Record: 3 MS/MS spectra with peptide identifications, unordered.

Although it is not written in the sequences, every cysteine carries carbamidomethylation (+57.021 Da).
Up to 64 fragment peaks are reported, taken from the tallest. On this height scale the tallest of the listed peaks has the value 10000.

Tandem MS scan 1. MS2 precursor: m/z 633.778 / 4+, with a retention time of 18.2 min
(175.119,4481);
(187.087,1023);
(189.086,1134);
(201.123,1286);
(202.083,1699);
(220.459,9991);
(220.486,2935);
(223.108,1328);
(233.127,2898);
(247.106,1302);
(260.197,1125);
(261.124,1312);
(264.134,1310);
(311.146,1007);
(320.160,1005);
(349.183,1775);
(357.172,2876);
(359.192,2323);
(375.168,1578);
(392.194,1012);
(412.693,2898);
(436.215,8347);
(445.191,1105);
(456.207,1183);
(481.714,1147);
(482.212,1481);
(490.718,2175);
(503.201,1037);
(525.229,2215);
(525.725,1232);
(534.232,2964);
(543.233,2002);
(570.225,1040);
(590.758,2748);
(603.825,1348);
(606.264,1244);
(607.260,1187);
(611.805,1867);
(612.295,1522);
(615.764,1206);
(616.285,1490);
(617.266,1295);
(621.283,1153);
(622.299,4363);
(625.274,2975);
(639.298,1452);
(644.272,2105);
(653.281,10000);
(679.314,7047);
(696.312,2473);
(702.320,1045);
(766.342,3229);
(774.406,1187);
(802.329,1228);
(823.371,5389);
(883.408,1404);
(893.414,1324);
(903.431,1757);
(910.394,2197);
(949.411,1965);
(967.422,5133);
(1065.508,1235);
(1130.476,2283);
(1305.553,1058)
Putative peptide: GRHGSGSGQSSSYGPYGSGSGWSSSR - very strong
Mods: none; Protein's organism: Homo sapiens; Measured neutral mass: 2531.083 Da; Stretches of unproven order: G1-S7, Y13-G14
Ions assigned:
(175.119,4481) y1;
(187.087,1023) unknown;
(189.086,1134) unknown;
(201.123,1286) unknown;
(202.083,1699) GSG internal;
(220.459,9991) unknown;
(220.486,2935) unknown;
(223.108,1328) unknown;
(233.127,2898) PY-CO internal;
(247.106,1302) unknown;
(260.197,1125) unknown;
(261.124,1312) PY internal;
(264.134,1310) unknown;
(311.146,1007) b7-H2O^2;
(320.160,1005) unknown;
(349.183,1775) y3;
(357.172,2876) unknown;
(359.192,2323) unknown;
(375.168,1578) y7-NH3^2;
(392.194,1012) unknown;
(412.693,2898) b9^2;
(436.215,8347) y4;
(445.191,1105) unknown;
(456.207,1183) b10^2;
(481.714,1147) unknown;
(482.212,1481) unknown;
(490.718,2175) b11-H2O^2;
(503.201,1037) unknown;
(525.229,2215) unknown;
(525.725,1232) unknown;
(534.232,2964) b12-H2O^2;
(543.233,2002) b12^2;
(570.225,1040) unknown;
(590.758,2748) unknown;
(603.825,1348) unknown;
(606.264,1244) unknown;
(607.260,1187) unknown;
(611.805,1867) unknown;
(612.295,1522) unknown;
(615.764,1206) b13-H2O^2;
(616.285,1490) unknown;
(617.266,1295) unknown;
(621.283,1153) b7-H2O;
(622.299,4363) y5;
(625.274,2975) unknown;
(639.298,1452) b7;
(644.272,2105) b14-H2O^2;
(653.281,10000) b14^2;
(679.314,7047) y6;
(696.312,2473) b8;
(702.320,1045) unknown;
(766.342,3229) y7;
(774.406,1187) unknown;
(802.329,1228) y16-H2O^2;
(823.371,5389) y8;
(883.408,1404) unknown;
(893.414,1324) b10-H2O;
(903.431,1757) unknown;
(910.394,2197) y9;
(949.411,1965) y10-H2O;
(967.422,5133) y10;
(1065.508,1235) unknown;
(1130.476,2283) y11;
(1305.553,1058) b14

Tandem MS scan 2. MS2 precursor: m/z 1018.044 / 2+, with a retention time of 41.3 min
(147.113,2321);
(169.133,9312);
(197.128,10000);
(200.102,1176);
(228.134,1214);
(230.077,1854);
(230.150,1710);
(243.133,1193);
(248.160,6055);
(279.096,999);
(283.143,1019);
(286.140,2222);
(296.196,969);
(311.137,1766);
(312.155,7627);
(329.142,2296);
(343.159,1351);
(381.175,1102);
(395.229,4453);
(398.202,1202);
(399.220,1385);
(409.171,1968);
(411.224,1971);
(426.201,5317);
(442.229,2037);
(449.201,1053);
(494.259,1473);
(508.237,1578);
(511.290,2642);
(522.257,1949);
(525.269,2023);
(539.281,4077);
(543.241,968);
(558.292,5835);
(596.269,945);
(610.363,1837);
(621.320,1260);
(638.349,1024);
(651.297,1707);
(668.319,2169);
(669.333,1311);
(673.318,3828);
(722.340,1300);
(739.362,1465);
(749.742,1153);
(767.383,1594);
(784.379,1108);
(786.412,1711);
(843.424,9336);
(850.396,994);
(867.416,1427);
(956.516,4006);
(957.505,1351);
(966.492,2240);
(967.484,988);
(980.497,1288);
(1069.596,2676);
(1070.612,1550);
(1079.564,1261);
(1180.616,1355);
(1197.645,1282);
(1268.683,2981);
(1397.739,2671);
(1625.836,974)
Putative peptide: VPVDNLEAQLIGLDYFTK - very strong
Mods: none; Protein's organism: Plasmodium falciparum; Measured neutral mass: 2034.073 Da; Stretches of unproven order: V1-P2
Ions assigned:
(147.113,2321) y1;
(169.133,9312) a2;
(197.128,10000) b2;
(200.102,1176) AQ internal;
(228.134,1214) NL internal;
(230.077,1854) DN internal;
(230.150,1710) y2-H2O;
(243.133,1193) LE internal;
(248.160,6055) y2;
(279.096,999) DY internal;
(283.143,1019) YF-CO internal;
(286.140,2222) GLD internal;
(296.196,969) b3;
(311.137,1766) YF internal;
(312.155,7627) PVD internal;
(329.142,2296) unknown;
(343.159,1351) DNL internal;
(381.175,1102) unknown;
(395.229,4453) y3;
(398.202,1202) unknown;
(399.220,1385) unknown;
(409.171,1968) unknown;
(411.224,1971) b4;
(426.201,5317) PVDN internal;
(442.229,2037) VDNL internal;
(449.201,1053) GLDY internal;
(494.259,1473) unknown;
(508.237,1578) b5-NH3;
(511.290,2642) unknown;
(522.257,1949) unknown;
(525.269,2023) b5;
(539.281,4077) PVDNL internal;
(543.241,968) unknown;
(558.292,5835) y4;
(596.269,945) unknown;
(610.363,1837) unknown;
(621.320,1260) b6-NH3;
(638.349,1024) b6;
(651.297,1707) unknown;
(668.319,2169) unknown;
(669.333,1311) unknown;
(673.318,3828) y5;
(722.340,1300) unknown;
(739.362,1465) unknown;
(749.742,1153) unknown;
(767.383,1594) b7;
(784.379,1108) unknown;
(786.412,1711) y6;
(843.424,9336) y7;
(850.396,994) unknown;
(867.416,1427) unknown;
(956.516,4006) y8;
(957.505,1351) unknown;
(966.492,2240) b9;
(967.484,988) unknown;
(980.497,1288) unknown;
(1069.596,2676) y9;
(1070.612,1550) unknown;
(1079.564,1261) b10;
(1180.616,1355) y10-NH3;
(1197.645,1282) y10;
(1268.683,2981) y11;
(1397.739,2671) y12;
(1625.836,974) unknown

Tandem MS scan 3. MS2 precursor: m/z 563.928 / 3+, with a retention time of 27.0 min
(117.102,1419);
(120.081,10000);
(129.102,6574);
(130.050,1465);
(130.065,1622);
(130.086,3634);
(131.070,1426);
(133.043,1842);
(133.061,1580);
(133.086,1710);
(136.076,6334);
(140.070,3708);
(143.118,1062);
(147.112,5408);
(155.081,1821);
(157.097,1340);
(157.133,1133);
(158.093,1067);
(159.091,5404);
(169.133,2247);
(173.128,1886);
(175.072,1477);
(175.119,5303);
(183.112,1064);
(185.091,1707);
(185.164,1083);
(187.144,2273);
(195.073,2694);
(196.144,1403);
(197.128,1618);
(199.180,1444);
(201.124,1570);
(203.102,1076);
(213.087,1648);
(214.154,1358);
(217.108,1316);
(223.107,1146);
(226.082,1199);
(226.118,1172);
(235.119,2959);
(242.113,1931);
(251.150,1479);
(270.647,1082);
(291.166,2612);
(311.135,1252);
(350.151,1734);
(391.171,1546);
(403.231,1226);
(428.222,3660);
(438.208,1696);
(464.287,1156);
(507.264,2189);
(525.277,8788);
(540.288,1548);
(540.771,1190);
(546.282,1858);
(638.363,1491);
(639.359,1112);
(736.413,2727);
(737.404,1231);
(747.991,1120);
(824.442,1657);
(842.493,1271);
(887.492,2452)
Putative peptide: ETSPGSCFWLPHGSK - strong
Mods: only the fixed ones; Protein's organism: Plasmodium falciparum; Measured neutral mass: 1688.762 Da; Stretches of unproven order: E1-F8, G13-S14
Ions assigned:
(117.102,1419) unknown;
(120.081,10000) F immonium;
(129.102,6574) y1-H2O;
(130.050,1465) unknown;
(130.065,1622) unknown;
(130.086,3634) y1-NH3;
(131.070,1426) unknown;
(133.043,1842) C(cam) immonium;
(133.061,1580) unknown;
(133.086,1710) unknown;
(136.076,6334) unknown;
(140.070,3708) unknown;
(143.118,1062) unknown;
(147.112,5408) y1;
(155.081,1821) unknown;
(157.097,1340) unknown;
(157.133,1133) unknown;
(158.093,1067) unknown;
(159.091,5404) W immonium;
(169.133,2247) unknown;
(173.128,1886) unknown;
(175.072,1477) unknown;
(175.119,5303) unknown;
(183.112,1064) unknown;
(185.091,1707) unknown;
(185.164,1083) unknown;
(187.144,2273) unknown;
(195.073,2694) unknown;
(196.144,1403) unknown;
(197.128,1618) unknown;
(199.180,1444) unknown;
(201.124,1570) unknown;
(203.102,1076) a2;
(213.087,1648) b2-H2O;
(214.154,1358) unknown;
(217.108,1316) unknown;
(223.107,1146) unknown;
(226.082,1199) unknown;
(226.118,1172) unknown;
(235.119,2959) unknown;
(242.113,1931) SPG internal;
(251.150,1479) unknown;
(270.647,1082) unknown;
(291.166,2612) y3;
(311.135,1252) unknown;
(350.151,1734) unknown;
(391.171,1546) unknown;
(403.231,1226) unknown;
(428.222,3660) y4;
(438.208,1696) unknown;
(464.287,1156) unknown;
(507.264,2189) y5-H2O;
(525.277,8788) y5;
(540.288,1548) unknown;
(540.771,1190) unknown;
(546.282,1858) unknown;
(638.363,1491) y6;
(639.359,1112) unknown;
(736.413,2727) unknown;
(737.404,1231) unknown;
(747.991,1120) unknown;
(824.442,1657) y7;
(842.493,1271) unknown;
(887.492,2452) unknown

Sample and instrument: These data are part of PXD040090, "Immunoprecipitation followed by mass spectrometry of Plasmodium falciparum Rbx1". Sampled organism(s): Plasmodium falciparum 3D7. Interaction partners of the Plasmodium falciparum RING-box protein Rbx1 were identified by Myc-Trap immunoprecipitation from parasites episomally expressing myc-tagged PfRbx1. Wild type D10 parasites processed the same way served as the control, with three experiments each. Conditions of this sample: genotype: episomal PfRbx1-myc expression; treatment: Myc-Trap immunoprecipitation; extract: anti-Myc immunoprecipitate eluate. Digestion of the proteins employed trypsin. Instrument: Q Exactive HF; fragmentation: HCD.